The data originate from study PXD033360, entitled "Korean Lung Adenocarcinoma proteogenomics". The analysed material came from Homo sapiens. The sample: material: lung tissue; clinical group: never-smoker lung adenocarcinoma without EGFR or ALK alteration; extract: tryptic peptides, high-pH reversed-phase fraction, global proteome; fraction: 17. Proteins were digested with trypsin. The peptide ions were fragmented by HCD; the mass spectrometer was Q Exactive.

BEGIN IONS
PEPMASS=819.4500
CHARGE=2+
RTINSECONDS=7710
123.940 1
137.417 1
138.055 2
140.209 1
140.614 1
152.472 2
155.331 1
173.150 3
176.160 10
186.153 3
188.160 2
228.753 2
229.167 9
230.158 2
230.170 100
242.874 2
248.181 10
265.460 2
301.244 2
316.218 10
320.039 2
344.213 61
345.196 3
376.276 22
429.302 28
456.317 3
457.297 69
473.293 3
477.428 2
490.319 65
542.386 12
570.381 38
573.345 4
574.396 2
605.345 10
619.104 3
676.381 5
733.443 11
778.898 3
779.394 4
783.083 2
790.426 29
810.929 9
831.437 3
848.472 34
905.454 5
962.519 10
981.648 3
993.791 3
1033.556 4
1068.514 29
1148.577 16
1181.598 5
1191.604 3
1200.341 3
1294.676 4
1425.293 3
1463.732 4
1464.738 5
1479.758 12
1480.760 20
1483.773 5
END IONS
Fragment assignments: 376.276 y1 | 490.319 y2 | 605.345 y3 | 676.381 y4 | 790.426 y5 | 905.454 y6 | 1068.514 y7 | 1181.598 y8 | 1294.676 y9 | 344.213 b1 | 457.297 b2 | 570.381 b3 | 733.443 b4 | 848.472 b5 | 962.519 b6 | 1033.556 b7 | 1148.577 b8 | 473.293 y2-NH3 | 831.437 b5-NH3 | 316.218 a1 | 429.302 a2 | 542.386 a3 | 810.929 precursor-NH3²⁺ | 230.170 cleaved tag
Top candidate: (tmt)-NLIYDNADNK(tmt)
Reliability: 0.99
Calculated mass: 1636.8826 Da; Error: +1.7 ppm; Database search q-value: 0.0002; Source protein: Plakophilin-3 (PKP3, Q9Y446); Species: Homo sapiens; Measured neutral mass: 1636.885 Da; Residues the ladder does not order: none